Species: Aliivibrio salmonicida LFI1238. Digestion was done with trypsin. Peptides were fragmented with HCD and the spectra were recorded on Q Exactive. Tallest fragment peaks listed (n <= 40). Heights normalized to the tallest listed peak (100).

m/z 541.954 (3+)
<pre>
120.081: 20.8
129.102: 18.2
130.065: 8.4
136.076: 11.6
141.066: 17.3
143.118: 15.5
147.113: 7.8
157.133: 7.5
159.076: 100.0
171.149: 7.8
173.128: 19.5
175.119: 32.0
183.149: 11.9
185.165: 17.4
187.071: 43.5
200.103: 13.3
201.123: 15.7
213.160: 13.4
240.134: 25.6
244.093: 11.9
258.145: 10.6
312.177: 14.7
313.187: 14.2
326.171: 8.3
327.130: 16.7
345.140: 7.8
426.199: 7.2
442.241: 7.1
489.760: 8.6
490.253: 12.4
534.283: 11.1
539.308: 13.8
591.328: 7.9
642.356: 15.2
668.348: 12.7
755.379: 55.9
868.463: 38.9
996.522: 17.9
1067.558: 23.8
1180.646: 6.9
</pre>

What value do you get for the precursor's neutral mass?
Neutral mass = 3 × (m/z − 1.00728) = 1622.840 Da.

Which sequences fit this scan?
DAGTVLAQLSENLHR [secure, 99%]

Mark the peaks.
a2 (159.076); int(TV-28) (173.128); y1 (175.119); int(VL-28) (185.165); b2 (187.071); int(AQ) (200.103); int(TV) (201.123); int(VL) (213.160); int(GTV-18) (240.134); b3 (244.093); int(GTV) (258.145); y2 (312.177); int(LAQ) (313.187); b4-18 (327.130); b4 (345.140); b5-18 (426.199); y8-18^2 (489.760); y8-17^2 (490.253); y9^2 (534.283); y4 (539.308); y5 (668.348); y6 (755.379); y7 (868.463); y8 (996.522); y9 (1067.558); y10 (1180.646)

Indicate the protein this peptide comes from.
Chromosome partitioning protein ParB (VSAL_I0059, B6EP08), residues 108 to 122.